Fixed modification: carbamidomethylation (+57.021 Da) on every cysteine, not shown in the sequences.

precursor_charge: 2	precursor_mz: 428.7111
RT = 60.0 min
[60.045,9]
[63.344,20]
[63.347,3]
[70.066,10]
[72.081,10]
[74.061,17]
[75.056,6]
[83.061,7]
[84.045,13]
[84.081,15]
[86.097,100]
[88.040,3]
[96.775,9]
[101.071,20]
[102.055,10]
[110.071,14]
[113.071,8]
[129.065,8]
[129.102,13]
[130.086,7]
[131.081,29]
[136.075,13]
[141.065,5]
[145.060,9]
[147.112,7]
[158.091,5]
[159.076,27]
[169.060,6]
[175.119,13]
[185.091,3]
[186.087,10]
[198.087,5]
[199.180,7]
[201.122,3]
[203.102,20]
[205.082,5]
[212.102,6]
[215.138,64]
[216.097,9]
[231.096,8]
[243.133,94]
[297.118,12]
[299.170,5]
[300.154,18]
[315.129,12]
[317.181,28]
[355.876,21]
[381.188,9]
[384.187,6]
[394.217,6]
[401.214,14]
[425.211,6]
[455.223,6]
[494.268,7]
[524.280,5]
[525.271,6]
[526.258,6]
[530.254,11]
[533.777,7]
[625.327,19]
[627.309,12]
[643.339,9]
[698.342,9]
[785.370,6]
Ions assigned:
| m/z | ion |
|---|---|
| 60.045 | immonium S |
| 74.061 | immonium T |
| 84.045 | immonium E-18 |
| 86.097 | immonium L/I |
| 102.055 | immonium E |
| 110.071 | immonium H |
| 131.081 | a2 |
| 141.065 | b2-18 |
| 159.076 | b2 |
| 205.082 | y2 |
| 212.102 | b3-18 |
| 300.154 | y3-18 |
| 381.188 | internal ATAH |
| 384.187 | b5-18 |
| 455.223 | y4 |
| 526.258 | y5 |
| 627.309 | y6 |
| 698.342 | y7 |
| 785.370 | y8 |
Hits:
* ASATAHIGE (confidence 0.99)
Modified residues: none | Molecular formula: C35H57N11O14 | Monoisotopic mass: 855.4086 Da | Error: -1.2 ppm | Bonds covered: 6 of 8 | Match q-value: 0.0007 | Measured neutral mass: 855.408 Da | Specificity: one end was not made by the enzyme | Residues whose order the peaks leave open: H6-I7, G8-E9

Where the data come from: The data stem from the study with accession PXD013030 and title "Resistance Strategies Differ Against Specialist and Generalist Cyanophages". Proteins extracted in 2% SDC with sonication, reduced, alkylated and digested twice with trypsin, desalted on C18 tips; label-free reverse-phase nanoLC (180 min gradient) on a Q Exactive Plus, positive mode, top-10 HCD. Recorded for this sample: organism: Synechococcus; treatment: cyanophage infection. Proteins were digested with trypsin. The fragmentation method was HCD.